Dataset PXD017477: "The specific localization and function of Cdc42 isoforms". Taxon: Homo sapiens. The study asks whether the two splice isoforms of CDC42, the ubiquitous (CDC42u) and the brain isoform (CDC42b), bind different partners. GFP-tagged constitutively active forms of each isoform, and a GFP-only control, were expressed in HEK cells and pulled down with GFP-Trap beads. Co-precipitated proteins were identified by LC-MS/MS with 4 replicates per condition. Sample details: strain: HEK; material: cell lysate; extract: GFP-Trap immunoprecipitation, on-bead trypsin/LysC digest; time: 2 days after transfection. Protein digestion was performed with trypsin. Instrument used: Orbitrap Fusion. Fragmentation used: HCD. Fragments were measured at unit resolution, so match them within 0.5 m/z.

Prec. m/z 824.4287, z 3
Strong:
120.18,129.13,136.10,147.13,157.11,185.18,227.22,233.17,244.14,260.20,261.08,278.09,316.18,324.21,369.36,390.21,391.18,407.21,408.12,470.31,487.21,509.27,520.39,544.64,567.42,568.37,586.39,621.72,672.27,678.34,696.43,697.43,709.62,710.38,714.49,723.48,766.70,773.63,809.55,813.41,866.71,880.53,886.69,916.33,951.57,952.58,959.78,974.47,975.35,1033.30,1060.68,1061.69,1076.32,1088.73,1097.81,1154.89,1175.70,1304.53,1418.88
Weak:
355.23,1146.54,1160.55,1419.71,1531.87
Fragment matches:
- 147.13: y1
- 260.20: y2
- 520.39: y4
- 1060.68: y9
- 1175.70: y10
- 1418.88: y12
- 1531.87: y13
- 766.70: y13++
- 866.71: y15++
- 916.33: y16++
- 959.78: y17++
- 1097.81: y19++
- 1154.89: y20++
- 278.09: b2
- 129.13: y1-H2O
- 1088.73: y19-H2O++
- 261.08: b2-NH3 or y4++
- 390.21: b3-NH3 or y3-NH3
- 407.21: b3 or y3
- 1033.30: y18++ or b18++
- 120.18: imm. F
- 136.10: imm. Y
- 1061.69: y9 M+1
- 1419.71: y12 M+1
Call: YNEFSVSLLNEDPKSLDIFIK
Confidence: 0.99
Mods: none; Elemental formula: C114H175N25O36; Error: +0.5 ppm; Backbone bonds with an ion: 12 of 20; Protein: HEAT repeat-containing protein 1 (HEATR1, Q9H583); Protein positions: 1067-1087; Species: Homo sapiens; Neutral mass: 2470.264 Da; Order not fixed by the main ion series: E3-F4, S7-L8, N10-E11, P13-D17, I18-F19